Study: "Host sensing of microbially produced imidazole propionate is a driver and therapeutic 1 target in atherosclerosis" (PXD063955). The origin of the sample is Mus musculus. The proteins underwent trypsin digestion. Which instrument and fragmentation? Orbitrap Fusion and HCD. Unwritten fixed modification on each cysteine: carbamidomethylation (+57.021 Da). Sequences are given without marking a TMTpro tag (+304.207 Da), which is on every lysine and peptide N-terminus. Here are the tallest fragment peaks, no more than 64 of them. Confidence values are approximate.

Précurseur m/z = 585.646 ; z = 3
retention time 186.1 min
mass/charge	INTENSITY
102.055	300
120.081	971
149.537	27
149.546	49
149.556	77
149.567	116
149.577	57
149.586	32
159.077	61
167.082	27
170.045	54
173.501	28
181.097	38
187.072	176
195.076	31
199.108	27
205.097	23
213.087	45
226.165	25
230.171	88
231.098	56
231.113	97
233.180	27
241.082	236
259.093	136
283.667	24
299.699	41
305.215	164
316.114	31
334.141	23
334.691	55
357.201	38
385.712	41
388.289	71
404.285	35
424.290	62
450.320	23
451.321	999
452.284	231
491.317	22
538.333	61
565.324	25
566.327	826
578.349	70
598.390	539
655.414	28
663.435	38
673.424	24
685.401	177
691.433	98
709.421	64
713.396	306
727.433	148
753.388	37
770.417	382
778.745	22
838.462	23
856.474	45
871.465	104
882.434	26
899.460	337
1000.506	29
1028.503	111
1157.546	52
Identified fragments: y1+ (451.321) | y1++ (226.165) | y2+ (598.390) | y2++ (299.699) | y3+ (727.433) | y4+ (856.474) | b1+ (452.284) | b2+ (566.327) | b3+ (713.396) | b4+ (770.417) | b5+ (899.460) | b6+ (1028.503) | b7+ (1157.546) | y3-H2O+ (709.421) | y4-H2O+ (838.462) | b4-NH3+ (753.388) | b5-NH3+ (882.434) | a1+ (424.290) | a2+ (538.333) | a3+ (685.401) | a5+ (871.465) | a6+ (1000.506) | internal GE-CO (159.077) | internal GE (187.072) | internal FG (205.097) | internal EE-CO (231.098) | internal EE-H2O (241.082) | internal EE (259.093) | internal GEE (316.114) | internal FGE (334.141) | immonium E (102.055) | immonium F (120.081) | cleaved tag (305.215)
Putative peptide: FNFGEEEFK
Posterior probability: 99%
Next best: none in contention
Formula: C70[13C]14H121N13[15N]4O23
Source protein: ATP-dependent RNA helicase DDX1 (Ddx1, Q91VR5)
Position in protein: 240-248
Observed mass: 1753.916 Da